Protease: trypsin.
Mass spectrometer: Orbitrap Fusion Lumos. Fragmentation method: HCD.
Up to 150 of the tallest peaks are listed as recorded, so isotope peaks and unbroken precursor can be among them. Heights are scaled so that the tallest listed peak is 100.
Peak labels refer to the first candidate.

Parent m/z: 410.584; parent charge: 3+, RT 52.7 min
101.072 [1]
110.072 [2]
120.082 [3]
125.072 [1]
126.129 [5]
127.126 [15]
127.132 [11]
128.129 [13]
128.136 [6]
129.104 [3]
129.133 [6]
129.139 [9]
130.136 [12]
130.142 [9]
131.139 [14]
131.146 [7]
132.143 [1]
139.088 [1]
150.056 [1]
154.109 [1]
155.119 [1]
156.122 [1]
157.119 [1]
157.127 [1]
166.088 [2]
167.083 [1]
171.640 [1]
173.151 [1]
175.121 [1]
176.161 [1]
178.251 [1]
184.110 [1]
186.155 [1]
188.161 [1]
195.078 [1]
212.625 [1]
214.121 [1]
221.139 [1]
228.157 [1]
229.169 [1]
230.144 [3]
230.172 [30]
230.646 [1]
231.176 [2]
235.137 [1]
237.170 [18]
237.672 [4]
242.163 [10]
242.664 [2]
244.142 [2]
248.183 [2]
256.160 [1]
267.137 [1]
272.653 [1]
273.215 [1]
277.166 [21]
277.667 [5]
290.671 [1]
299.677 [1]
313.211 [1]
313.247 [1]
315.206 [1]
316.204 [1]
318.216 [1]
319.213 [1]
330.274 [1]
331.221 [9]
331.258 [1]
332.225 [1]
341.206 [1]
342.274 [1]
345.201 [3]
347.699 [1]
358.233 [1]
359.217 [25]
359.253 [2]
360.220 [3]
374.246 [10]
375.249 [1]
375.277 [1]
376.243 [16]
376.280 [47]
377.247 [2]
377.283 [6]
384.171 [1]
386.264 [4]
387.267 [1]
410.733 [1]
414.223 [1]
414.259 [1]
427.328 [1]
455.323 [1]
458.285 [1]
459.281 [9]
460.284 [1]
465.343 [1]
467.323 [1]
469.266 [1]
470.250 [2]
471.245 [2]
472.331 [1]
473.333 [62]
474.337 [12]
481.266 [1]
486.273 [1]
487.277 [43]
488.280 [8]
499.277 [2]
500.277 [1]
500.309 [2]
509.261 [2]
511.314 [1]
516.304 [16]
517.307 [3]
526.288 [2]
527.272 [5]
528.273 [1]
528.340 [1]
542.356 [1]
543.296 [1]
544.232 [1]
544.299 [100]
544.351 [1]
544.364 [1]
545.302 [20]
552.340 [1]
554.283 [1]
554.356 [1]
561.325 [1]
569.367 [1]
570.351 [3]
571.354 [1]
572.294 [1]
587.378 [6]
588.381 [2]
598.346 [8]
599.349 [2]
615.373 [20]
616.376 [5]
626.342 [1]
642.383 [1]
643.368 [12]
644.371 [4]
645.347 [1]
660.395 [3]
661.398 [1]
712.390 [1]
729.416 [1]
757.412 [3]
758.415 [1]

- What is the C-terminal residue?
  Lysine (K)

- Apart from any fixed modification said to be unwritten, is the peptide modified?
  Yes. Mods: a TMT 6/10/11-plex tag on the N-terminus and a TMT 6/10/11-plex tag on K7.

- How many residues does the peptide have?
  7 amino acid residues.

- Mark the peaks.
  m/z 101.072: imm Q
m/z 126.129: tag reporter
m/z 127.126: tag reporter
m/z 127.132: tag reporter
m/z 128.129: tag reporter
m/z 128.136: tag reporter
m/z 129.133: tag reporter
m/z 129.139: tag reporter
m/z 130.136: tag reporter
m/z 130.142: tag reporter
m/z 131.139: tag reporter
m/z 131.146: tag reporter
m/z 132.143: tag reporter M+1
m/z 214.121: internal VN
m/z 230.172: whole tag
m/z 231.176: whole tag M+1
m/z 237.170: y_2²⁺
m/z 237.672: y_2²⁺ M+1
m/z 331.221: a_1
m/z 332.225: a_1 M+1
m/z 359.217: b_1
m/z 359.253: y_1-NH3
m/z 360.220: b_1 M+1
m/z 376.280: y_1
m/z 377.283: y_1 M+1
m/z 455.323: y_2-H2O
m/z 459.281: a_2
m/z 460.284: a_2 M+1
m/z 469.266: b_2-H2O
m/z 470.250: b_2-NH3
m/z 473.333: y_2
m/z 474.337: y_2 M+1
m/z 487.277: b_2
m/z 488.280: b_2 M+1
m/z 516.304: a_3
m/z 517.307: a_3 M+1
m/z 526.288: b_3-H2O
m/z 527.272: b_3-NH3
m/z 528.273: b_3-NH3 M+1
m/z 544.299: b_3
m/z 545.302: b_3 M+1
m/z 569.367: y_3-H2O
m/z 570.351: y_3-NH3
m/z 571.354: y_3-NH3 M+1
m/z 587.378: y_3
m/z 588.381: y_3 M+1
m/z 615.373: prec²⁺
m/z 626.342: b_4-NH3
m/z 643.368: b_4
m/z 644.371: b_4 M+1
m/z 729.416: a_5
m/z 757.412: b_5
m/z 758.415: b_5 M+1

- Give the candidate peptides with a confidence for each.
  (tmt)-EQGVNPK(tmt)
Est. probability: 0.99